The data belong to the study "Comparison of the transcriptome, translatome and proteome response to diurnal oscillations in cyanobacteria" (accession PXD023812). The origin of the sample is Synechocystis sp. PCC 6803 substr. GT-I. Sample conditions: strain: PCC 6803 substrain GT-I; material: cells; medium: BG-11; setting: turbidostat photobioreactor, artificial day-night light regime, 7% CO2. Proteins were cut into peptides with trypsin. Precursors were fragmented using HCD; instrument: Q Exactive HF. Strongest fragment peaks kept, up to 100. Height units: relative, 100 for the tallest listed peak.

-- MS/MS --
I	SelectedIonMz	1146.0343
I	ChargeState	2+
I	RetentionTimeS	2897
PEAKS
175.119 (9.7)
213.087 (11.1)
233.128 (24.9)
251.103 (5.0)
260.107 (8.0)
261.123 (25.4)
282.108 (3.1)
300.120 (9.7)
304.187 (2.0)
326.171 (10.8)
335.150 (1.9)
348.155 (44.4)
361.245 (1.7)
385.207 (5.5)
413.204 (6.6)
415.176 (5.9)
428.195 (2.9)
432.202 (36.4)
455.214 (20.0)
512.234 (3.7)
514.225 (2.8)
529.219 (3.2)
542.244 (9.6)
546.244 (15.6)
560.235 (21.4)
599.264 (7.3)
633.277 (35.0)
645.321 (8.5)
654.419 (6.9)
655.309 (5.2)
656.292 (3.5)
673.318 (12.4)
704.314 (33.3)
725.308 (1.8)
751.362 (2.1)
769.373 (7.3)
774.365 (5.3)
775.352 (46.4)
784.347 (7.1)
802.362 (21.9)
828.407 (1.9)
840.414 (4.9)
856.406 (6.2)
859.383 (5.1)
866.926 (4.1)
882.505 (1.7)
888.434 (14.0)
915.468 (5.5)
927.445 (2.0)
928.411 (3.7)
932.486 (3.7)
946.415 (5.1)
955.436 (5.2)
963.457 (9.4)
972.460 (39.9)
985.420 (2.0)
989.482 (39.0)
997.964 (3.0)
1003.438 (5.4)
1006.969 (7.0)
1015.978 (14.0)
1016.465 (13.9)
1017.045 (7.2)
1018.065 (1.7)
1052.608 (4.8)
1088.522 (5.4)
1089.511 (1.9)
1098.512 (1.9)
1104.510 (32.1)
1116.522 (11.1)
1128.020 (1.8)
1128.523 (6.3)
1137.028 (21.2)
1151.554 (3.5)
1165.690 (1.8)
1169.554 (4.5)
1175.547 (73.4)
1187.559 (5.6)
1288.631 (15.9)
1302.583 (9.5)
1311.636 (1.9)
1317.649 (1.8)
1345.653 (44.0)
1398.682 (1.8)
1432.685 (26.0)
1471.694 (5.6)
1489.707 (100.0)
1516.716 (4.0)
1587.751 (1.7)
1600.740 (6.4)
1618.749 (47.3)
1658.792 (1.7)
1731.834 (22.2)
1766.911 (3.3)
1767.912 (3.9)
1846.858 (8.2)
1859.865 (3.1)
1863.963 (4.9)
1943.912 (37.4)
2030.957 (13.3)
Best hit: PYSPDLEGSGIADTIAASNPC(cam)R
Assignment confidence: 0.99
PTMs: carbamidomethylation on C21
Explained intensity: 88%
Backbone bonds with an ion: 20 of 21
Neutral mass: 2290.054 Da
Residues the ladder does not order: P1-Y2
Annotation: y1 at 175.119, internal-PD at 213.087, a2 at 233.128, internal-YS at 251.103, b2 at 261.123, internal-SPD-H2O at 282.108, internal-SPD at 300.120, internal-PDL at 326.171, y2 at 335.150, b3 at 348.155, internal-SPDL at 413.204, y3-NH3 at 415.176, y3 at 432.202, internal-PDLE at 455.214, internal-PDLEG at 512.234, y4-NH3 at 529.219, y4 at 546.244, b5 at 560.235, internal-PDLEGS at 599.264, y5 at 633.277, a6 at 645.321, b6-H2O at 655.309, b6 at 673.318, y6 at 704.314, a7 at 774.365, y7 at 775.352, b7-H2O at 784.347, b7 at 802.362, b8 at 859.383, y8 at 888.434, b9-H2O at 928.411, b9 at 946.415, y19-H2O++ at 963.457, y19++ at 972.460, b10-H2O at 985.420, y9 at 989.482, b10 at 1003.438, y20-H2O++ at 1006.969, y20++ at 1015.978, a11 at 1088.522, b11-H2O at 1098.512, y10 at 1104.510, b11 at 1116.522, prec-H2O++ at 1137.028, b12-H2O at 1169.554, y11 at 1175.547, b12 at 1187.559, y12 at 1288.631, b13 at 1302.583, y13 at 1345.653, y14 at 1432.685, y15-H2O at 1471.694, y15 at 1489.707, b15 at 1516.716, b16 at 1587.751, y16-H2O at 1600.740, y16 at 1618.749, b17 at 1658.792, y17 at 1731.834, y18 at 1846.858, b19 at 1859.865, y19 at 1943.912, y20 at 2030.957